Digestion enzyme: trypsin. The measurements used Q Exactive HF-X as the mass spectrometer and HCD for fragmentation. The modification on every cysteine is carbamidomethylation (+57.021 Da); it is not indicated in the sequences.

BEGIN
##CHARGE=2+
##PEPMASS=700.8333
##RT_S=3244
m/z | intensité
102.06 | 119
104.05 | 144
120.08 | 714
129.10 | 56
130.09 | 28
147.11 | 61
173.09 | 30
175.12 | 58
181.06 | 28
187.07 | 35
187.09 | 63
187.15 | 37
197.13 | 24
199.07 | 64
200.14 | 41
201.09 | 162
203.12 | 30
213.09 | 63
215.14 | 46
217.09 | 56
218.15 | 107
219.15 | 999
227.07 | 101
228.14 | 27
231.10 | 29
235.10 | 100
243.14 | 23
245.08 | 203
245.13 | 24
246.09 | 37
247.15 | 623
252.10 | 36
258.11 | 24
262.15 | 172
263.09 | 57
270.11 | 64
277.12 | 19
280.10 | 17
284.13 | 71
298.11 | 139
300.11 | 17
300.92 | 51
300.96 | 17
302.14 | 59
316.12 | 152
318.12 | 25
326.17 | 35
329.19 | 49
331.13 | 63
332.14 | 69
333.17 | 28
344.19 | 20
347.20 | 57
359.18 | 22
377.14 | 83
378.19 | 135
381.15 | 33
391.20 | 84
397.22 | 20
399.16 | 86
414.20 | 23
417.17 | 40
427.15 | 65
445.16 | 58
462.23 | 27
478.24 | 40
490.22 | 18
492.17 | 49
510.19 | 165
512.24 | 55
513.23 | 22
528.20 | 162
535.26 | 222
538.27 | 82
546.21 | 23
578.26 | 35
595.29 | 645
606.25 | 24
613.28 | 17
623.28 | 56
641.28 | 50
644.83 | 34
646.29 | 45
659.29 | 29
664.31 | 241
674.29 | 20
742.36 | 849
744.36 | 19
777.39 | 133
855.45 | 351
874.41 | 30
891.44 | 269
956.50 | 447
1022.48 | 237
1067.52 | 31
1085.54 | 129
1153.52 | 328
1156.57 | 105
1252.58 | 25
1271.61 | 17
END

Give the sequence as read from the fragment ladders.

The neutral mass calculated from the precursor m/z 700.8333 and charge 2+ is 1399.652 Da.

y series, read from the C-terminus, starting from water plus a proton (19.018):
y1 175.12: +156.10 = R
y2 262.15: +87.03 = S
y3 391.20: +129.05 = E
y4 538.27: +147.07 = F
y5 595.29: +57.02 = G
y6 742.36: +147.07 = F
y7 855.45: +113.09 = L/I
y8 956.50: +101.05 = T
y9 1085.54: +129.04 = E
y10 1156.57: +71.03 = A
y11 1271.61: +115.04 = D
Final y -> MH+: 129.05 = E

b series, reading in from the N-terminus, initial value a proton (1.007):
b2 245.08: +244.07 = a gap that fits D + E, or M(+15.99) + P (order open)
b3 316.12: +71.04 = A
b4 445.16: +129.04 = E
b5 546.21: +101.05 = T

The peptide assignment is EDAETLFGFESR, for which the calculated mass is 1399.626 Da. These steps cannot tell L from I.

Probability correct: 0.99
Annotation: 102.06: a1, 120.08: imm. F, 173.09: internal AE-CO, 175.12: y1, 187.07: internal DA, 187.15: internal TL-CO, 197.13: internal TL-H2O, 201.09: internal AE, 213.09: internal ET-H2O, 215.14: internal TL, 217.09: a2, 227.07: b2-H2O, 231.10: internal ET, 245.08: b2, 245.13: y2-NH3, 262.15: y2, 277.12: internal FE, 284.13: internal AET-H2O, 298.11: b3-H2O, 302.14: internal AET, 316.12: b3, 326.17: internal ETL-H2O, 344.19: internal ETL, 391.20: y3, 417.17: a4, 427.15: b4-H2O, 445.16: b4, 528.20: b5-H2O, 538.27: y4, 546.21: b5, 595.29: y5, 641.28: b6-H2O, 742.36: y6, 855.45: y7, 956.50: y8, 1067.52: y9-H2O, 1085.54: y9, 1156.57: y10, 1271.61: y11
Another precursor seems to contribute: FVMMNIEGMEAK/2 at m/z 700.34, with 147.11: y1, 218.15: y2, 247.15: b2, 347.20: y3, 378.19: b3, 478.24: y4, 535.26: y5, 623.28: b5, 664.31: y6, 777.39: y7, 891.44: y8, 1022.48: y9, 1153.52: y10